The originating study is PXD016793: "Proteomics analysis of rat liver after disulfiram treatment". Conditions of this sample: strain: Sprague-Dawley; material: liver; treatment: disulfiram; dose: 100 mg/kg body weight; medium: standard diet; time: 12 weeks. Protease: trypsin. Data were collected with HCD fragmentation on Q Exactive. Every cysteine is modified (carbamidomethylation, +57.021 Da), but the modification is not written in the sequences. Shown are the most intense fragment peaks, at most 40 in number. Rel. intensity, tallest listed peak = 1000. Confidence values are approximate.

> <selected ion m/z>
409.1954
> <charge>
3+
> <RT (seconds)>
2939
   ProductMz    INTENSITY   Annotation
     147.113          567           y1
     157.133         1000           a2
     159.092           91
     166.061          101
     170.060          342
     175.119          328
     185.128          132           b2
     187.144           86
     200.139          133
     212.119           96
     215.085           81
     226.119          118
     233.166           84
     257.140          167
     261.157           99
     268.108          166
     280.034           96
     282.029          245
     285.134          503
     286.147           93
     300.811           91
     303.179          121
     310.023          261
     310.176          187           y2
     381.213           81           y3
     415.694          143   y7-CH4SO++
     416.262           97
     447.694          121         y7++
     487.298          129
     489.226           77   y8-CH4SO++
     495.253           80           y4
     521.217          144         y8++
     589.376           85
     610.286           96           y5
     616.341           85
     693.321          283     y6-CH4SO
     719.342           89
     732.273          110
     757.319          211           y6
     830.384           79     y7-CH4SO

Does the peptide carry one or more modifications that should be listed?
Yes. To be listed: oxidation on M5.

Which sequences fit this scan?
ALFHM[Oxidation]DNAYK (0.99)

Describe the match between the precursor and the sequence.
theoretical_mz=409.1939; error=+3.8 ppm.